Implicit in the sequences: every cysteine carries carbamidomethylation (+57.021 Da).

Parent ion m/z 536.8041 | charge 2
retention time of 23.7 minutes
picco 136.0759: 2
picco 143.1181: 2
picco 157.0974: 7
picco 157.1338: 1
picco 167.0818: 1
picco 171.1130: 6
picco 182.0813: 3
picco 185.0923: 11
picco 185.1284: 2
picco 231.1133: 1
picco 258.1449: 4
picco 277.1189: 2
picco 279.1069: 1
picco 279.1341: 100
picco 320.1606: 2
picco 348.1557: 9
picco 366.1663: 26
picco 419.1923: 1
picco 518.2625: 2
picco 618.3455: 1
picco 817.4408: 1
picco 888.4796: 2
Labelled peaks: 618.3455 is y5 | 817.4408 is y7 +AQ | 888.4796 is y8 +A | 185.1284 is b2 +LA | 157.1338 is a2
Proposed sequence: LAAAQLEQTK
Certainty: 0.90
Not ruled out: none
Mods: none | Molecular formula: C46H81N13O16 | Calculated monoisotopic mass: 1071.5924 Da | Mass error: +1.1 ppm | Share of listed intensity explained: 4% | Bond coverage: 3 of 9 | Taxon: Moorella thermoacetica

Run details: Species sampled: Moorella thermoacetica ATCC 39073. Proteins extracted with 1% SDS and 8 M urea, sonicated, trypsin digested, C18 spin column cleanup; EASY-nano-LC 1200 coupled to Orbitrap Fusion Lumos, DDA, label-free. Recorded for this sample: strain: ATCC 39073. Proteolytic enzyme: trypsin. MS2 spectra: HCD, acquired on Orbitrap Fusion Lumos.